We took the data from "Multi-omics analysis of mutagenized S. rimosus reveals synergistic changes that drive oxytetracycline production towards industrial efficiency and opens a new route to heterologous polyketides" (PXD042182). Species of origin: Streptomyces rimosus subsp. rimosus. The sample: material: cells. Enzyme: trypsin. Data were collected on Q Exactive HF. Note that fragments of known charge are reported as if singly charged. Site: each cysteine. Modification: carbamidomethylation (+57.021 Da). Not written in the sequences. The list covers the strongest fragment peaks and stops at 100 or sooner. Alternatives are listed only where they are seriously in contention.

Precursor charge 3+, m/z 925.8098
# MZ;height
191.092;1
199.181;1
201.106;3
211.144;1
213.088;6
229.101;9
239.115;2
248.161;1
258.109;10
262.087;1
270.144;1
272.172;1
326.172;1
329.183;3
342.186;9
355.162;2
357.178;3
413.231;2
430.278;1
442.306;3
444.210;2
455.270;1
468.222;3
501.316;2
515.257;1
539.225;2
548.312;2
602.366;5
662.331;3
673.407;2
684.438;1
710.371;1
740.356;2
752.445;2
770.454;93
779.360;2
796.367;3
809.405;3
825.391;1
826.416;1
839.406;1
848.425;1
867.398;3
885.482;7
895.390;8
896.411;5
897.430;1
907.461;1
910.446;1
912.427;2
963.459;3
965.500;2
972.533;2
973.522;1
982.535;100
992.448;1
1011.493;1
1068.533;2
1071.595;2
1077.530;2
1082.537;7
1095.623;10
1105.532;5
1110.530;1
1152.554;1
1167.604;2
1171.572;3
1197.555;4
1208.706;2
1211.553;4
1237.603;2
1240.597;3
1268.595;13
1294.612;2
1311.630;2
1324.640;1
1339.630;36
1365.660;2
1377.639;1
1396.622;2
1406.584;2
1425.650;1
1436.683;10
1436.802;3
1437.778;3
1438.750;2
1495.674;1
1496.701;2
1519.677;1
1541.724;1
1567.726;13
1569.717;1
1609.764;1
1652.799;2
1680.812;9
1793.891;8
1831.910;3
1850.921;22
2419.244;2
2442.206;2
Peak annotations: 982.535 [y10] | 770.454 [y8] | 1339.630 [b14] | 1567.726 [b16] | 1268.595 [b13] | 1095.623 [y11] | 258.109 [b3] | 1436.683 [b15] | 1680.812 [b17] | 342.186 [internal-PML] | 229.101 [internal-PM] | 1793.891 [b18] | 895.390 [b10] | 885.482 [y9] | 213.088 [internal-PD] | 1105.532 [b12] | 602.366 [y6] | 329.183 [a4] | 201.106 [internal-PM-CO] | 357.178 [b4] | 1240.597 [a13] | 867.398 [a10] | 1436.802 [y14] | 752.445 [y8-H2O] | 2419.244 [y24] | 673.407 [y7] | 1077.530 [a12] | 1208.706 [y12] | 965.500 [y10-NH3] | 444.210 [b5] | 548.312 [y11²⁺] | 1311.630 [a14] | 501.316 [y5] | 270.144 [internal-PAT] | 992.448 [b11] | 430.278 [y4] | 326.172 [internal-LPD] | 455.270 [internal-PMLL] | 211.144 [internal-PI]
Likeliest peptide: AADVSGGEAHPIYAPMLLPDPATAAALR (prob. 0.99)
Theoretical neutral mass: 2774.4061 Da
Bonds covered: 18 of 27
Protein match: Deoxyribonucleoside regulator (deoR, A0ABY3ZAF0)
Location: 169-196
Measured neutral mass: 2774.408 Da